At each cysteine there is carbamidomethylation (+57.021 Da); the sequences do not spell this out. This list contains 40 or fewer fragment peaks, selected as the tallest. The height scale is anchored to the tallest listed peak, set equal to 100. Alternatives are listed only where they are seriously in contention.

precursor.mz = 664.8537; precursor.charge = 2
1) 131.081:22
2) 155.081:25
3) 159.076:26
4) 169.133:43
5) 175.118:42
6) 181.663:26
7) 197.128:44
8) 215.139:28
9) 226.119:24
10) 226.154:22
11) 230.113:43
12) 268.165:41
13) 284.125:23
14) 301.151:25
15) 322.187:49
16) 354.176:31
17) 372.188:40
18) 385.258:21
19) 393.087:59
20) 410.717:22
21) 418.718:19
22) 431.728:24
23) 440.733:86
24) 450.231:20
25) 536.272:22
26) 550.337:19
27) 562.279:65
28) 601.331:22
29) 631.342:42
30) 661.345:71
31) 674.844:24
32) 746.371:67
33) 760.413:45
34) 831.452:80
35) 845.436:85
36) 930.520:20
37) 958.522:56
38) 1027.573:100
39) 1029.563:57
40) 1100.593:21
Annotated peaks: 155.08 b2-H2O, 175.12 y1, 268.17 int(PVA), 284.13 b3-H2O, 562.28 y5, 661.35 y6, 760.41 y7, 831.45 y8, 930.52 y9, 1027.57 y10
Leading candidate: ATEPVAVVGIGCR
ID confidence: firm
Next best: n/a
Modified residues: only the fixed ones
Elemental formula: C56H97N17O18S
Bond coverage: 7 of 12
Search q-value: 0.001
Taxon: Mycobacterium tuberculosis
Neutral mass: 1327.693 Da
Order taken from the database: A1-E3, G9-C12
Another precursor seems to contribute: SAAAALVDAGADAVK [z=2] - 159.08 b2, 230.11 b3, 301.15 b4, 372.19 b5, 631.34 y7, 746.37 y8, 845.44 y9, 958.52 y10, 1029.56 y11, 1100.59 y12

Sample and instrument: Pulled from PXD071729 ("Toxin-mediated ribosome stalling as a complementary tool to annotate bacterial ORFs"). Sample: Mycobacterium tuberculosis H37Rv. The proteins had been digested by trypsin. These spectra were measured on Orbitrap Eclipse.